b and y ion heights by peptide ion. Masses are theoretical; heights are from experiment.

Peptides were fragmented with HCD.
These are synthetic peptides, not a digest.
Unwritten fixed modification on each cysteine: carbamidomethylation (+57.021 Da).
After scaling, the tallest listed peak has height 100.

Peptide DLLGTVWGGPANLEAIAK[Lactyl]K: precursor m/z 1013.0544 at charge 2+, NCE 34
1683.91[6] "y_16" | 1525.84[12] "y_14" | 1426.77[100] "y_13" | 1240.69[97] "y_12" | 1183.67[52] "y_11"
1181.59[5] "b_12" | 1126.65[37] "y_10" | 1067.55[5] "b_11" | 958.56[14] "y_8" | 844.51[19] "y_7"
842.44[6] "b_8" | 785.42[9] "b_7" | 731.43[27] "y_6" | 713.89[5] "y_13^2+" | 602.39[32] "y_5"
599.34[4] "b_6" | 592.34[6] "y_11^2+" | 531.35[24] "y_4" | 500.27[15] "b_5" | 418.27[59] "y_3"
399.22[16] "b_4" | 347.23[33] "y_2" | 342.20[30] "b_3" | 229.12[64] "b_2" | 147.11[27] "y_1"

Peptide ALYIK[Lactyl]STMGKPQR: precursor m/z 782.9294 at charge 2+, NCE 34
1380.73[12] "y_11" | 1217.67[35] "y_10" | 1104.58[88] "y_9" | 904.47[100] "y_8" | 817.43[25] "y_7"
716.39[13] "y_6" | 690.87[19] "y_11^2+" | 661.39[8] "b_5" | 609.34[20] "y_10^2+" | 585.35[22] "y_5"
552.80[18] "y_9^2+" | 528.33[9] "y_4" | 461.28[9] "b_4" | 400.23[52] "y_3" | 348.19[61] "b_3"
185.13[24] "b_2" | 175.12[32] "y_1"

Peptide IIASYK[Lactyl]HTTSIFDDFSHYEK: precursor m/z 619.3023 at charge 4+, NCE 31
1589.71[4] "y_13" | 1488.66[3] "y_12" | 1387.62[1] "y_11" | 1300.58[3] "y_10" | 1187.50[85] "y_9"
1088.99[8] "y_17^2+" | 1087.58[1] "b_9" | 1045.48[25] "y_16^2+" | 1040.43[60] "y_8" | 963.95[4] "y_15^2+"
925.41[100] "y_7" | 863.89[18] "y_14^2+" | 810.38[20] "y_6" | 795.36[4] "y_13^2+" | 775.40[3] "b_13^2+"
750.01[5] "y_18^3+" | 748.42[30] "b_6" | 726.33[25] "y_17^3+" | 697.32[8] "y_16^3+" | 694.31[4] "y_11^2+"
679.33[1] "b_17^3+" | 663.31[18] "y_5" | 650.80[10] "y_10^2+" | 594.25[36] "y_9^2+" | 576.28[32] "y_4"
548.31[47] "b_5" | 544.29[4] "b_9^2+" | 520.72[15] "y_8^2+" | 517.27[19] "b_13^3+" | 463.21[25] "y_11^3+"
463.21[25] "y_7^2+" | 443.25[2] "b_7^2+" | 439.22[40] "y_3" | 405.69[11] "y_6^2+" | 385.24[13] "b_4"
332.16[12] "y_5^2+" | 298.21[5] "b_3" | 288.64[14] "y_4^2+" | 227.18[97] "b_2" | 147.11[94] "y_1"

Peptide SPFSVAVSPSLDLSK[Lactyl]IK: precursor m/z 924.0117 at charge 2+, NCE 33
1515.86[15] "y_14" | 1428.83[17] "y_13" | 1329.76[72] "y_12" | 1258.73[42] "y_11" | 1159.66[100] "y_10"
1072.62[94] "y_9" | 775.46[22] "y_6" | 688.37[18] "b_7" | 660.43[39] "y_5" | 589.30[26] "b_6"
547.34[38] "y_4" | 518.26[14] "b_5" | 460.31[27] "y_3" | 419.19[48] "b_4" | 332.16[71] "b_3"
260.20[15] "y_2" | 185.09[44] "b_2" | 147.11[28] "y_1"

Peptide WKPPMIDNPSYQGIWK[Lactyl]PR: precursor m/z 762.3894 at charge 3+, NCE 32
1627.79[1] "b_14" | 1532.75[1] "y_12" | 1514.71[5] "b_13" | 1457.69[1] "b_12" | 1417.72[1] "y_11"
1329.63[8] "b_11" | 1303.68[14] "y_10" | 1206.63[11] "y_9" | 1166.57[5] "b_10" | 1119.59[27] "y_8"
1079.53[2] "b_9" | 1050.04[2] "y_17^2+" | 985.99[33] "y_16^2+" | 982.48[21] "b_8" | 956.53[54] "y_7"
937.47[5] "y_15^2+" | 828.47[95] "y_6" | 814.40[2] "b_14^2+" | 771.45[19] "y_5" | 757.86[3] "b_13^2+"
753.41[5] "b_6" | 709.36[1] "y_11^2+" | 658.37[100] "y_4" | 652.34[6] "y_10^2+" | 640.33[1] "b_5"
560.30[3] "y_8^2+" | 509.29[1] "b_4" | 478.77[3] "y_7^2+" | 472.29[35] "y_3" | 434.72[1] "b_7^2+"
386.23[2] "y_5^2+" | 377.21[1] "b_6^2+" | 329.69[10] "y_4^2+" | 315.18[14] "b_2" | 272.17[70] "y_2"
255.15[9] "b_4^2+" | 236.65[2] "y_3^2+" | 175.12[14] "y_1" | 158.09[2] "b_2^2+"

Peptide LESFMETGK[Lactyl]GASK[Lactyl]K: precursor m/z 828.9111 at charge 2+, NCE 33
1543.73[7] "y_13" | 1414.69[58] "y_12" | 1327.66[21] "y_11" | 1180.59[96] "y_10" | 1049.55[94] "y_9"
920.50[100] "y_8" | 819.46[84] "y_7" | 762.44[20] "y_6" | 562.32[91] "y_5" | 505.30[20] "y_4"
434.26[43] "y_3" | 347.23[35] "y_2" | 330.17[46] "b_3" | 243.13[88] "b_2" | 147.11[25] "y_1"